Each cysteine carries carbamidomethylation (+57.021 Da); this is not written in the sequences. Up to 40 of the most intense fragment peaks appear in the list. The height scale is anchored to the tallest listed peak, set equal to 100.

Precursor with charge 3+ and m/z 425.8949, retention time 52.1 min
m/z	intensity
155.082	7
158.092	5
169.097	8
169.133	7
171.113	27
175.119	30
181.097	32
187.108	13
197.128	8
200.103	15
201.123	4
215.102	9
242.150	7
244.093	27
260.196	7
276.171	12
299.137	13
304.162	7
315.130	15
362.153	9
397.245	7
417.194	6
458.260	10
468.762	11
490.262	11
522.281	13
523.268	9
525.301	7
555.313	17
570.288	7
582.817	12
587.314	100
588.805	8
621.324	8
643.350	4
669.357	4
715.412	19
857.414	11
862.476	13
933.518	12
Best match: VDQAFKPSVER - near certain, 99%
Mods: none | Matched intensity: 59% | Cleavages seen: 9 of 10 | Taxon: Pseudomonas aeruginosa | Observed mass: 1274.663 Da
Explained peaks: {"y1-NH3": 158.09, "y1": 175.12, "a2": 187.11, "internal QA": 200.10, "b2": 215.10, "internal DQ": 244.09, "internal FK": 276.17, "y2": 304.16, "internal DQA": 315.13, "y8-H2O²⁺": 458.26, "y4": 490.26, "y9-H2O²⁺": 522.28, "y5-NH3": 570.29, "y5": 587.31, "y10²⁺": 588.81, "y6": 715.41, "y7": 862.48, "y8": 933.52}

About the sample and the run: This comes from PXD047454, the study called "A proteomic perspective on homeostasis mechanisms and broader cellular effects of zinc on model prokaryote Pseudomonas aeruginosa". The sample was obtained from Pseudomonas aeruginosa PAO1. Recorded for this sample: material: cells; medium: M9 minimal medium; time: 16 h (mid-log phase). Protease for the digest: trypsin. Note that the instrument was Q Exactive.